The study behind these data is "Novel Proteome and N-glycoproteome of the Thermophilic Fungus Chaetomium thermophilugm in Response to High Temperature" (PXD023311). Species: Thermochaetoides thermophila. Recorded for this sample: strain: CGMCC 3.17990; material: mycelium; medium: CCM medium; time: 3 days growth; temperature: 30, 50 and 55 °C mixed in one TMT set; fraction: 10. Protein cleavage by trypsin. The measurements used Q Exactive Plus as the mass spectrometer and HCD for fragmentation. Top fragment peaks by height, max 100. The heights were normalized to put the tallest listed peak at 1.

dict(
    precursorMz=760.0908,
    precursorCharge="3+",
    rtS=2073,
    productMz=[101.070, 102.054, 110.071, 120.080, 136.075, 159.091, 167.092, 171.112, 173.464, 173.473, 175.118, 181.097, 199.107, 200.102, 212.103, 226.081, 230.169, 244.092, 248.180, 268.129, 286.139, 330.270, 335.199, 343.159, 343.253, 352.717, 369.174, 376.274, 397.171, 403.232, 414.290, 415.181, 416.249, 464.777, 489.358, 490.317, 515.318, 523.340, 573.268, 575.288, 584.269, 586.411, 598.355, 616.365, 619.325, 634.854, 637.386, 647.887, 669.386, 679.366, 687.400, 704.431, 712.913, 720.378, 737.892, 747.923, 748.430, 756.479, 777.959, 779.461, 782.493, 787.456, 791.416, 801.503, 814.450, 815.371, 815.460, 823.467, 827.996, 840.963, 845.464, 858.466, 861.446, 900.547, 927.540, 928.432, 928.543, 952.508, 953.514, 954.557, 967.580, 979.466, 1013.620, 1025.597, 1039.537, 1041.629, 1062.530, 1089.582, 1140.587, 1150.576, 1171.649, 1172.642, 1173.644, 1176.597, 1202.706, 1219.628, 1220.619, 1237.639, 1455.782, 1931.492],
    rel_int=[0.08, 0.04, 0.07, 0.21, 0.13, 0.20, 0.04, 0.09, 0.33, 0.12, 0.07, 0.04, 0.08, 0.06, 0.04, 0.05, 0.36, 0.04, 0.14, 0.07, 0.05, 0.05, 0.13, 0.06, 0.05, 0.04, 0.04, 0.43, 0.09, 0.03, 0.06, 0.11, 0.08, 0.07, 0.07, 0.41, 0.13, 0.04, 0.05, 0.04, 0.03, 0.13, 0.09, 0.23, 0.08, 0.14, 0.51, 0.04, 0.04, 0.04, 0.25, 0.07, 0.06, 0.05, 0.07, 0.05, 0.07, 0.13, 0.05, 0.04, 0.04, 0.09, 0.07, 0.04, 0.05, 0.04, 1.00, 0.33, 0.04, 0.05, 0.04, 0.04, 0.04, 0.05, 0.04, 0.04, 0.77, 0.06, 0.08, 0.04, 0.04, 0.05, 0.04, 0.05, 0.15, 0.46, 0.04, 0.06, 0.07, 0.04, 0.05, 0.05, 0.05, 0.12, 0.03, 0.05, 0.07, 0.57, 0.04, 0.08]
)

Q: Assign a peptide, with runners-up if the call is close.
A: [+229.1629]-WVTAQLLPTSEWFNK[+229.1629]
Certainty: high

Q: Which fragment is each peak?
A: 376.27 (y1), 490.32 (y2), 637.39 (y3), 823.47 (y4), 952.51 (y5), 1039.54 (y6), 1140.59 (y7), 1237.64 (y8), 619.33 (y8++), 416.25 (b1), 515.32 (b2), 616.37 (b3), 687.40 (b4), 815.46 (b5), 928.54 (b6), 1041.63 (b7), 1219.63 (y8-H2O), 1220.62 (y8-NH3), 598.36 (b3-H2O), 669.39 (b4-H2O), 900.55 (a6), 171.11 (PT-CO internal), 181.10 (PT-H2O internal), 199.11 (PT internal), 200.10 (AQ internal), 268.13 (PTS-H2O internal), 286.14 (PTS internal), 415.18 (PTSE internal), 101.07 (imm. Q), 102.05 (imm. E), 120.08 (imm. F), 159.09 (imm. W), 230.17 (tag ion)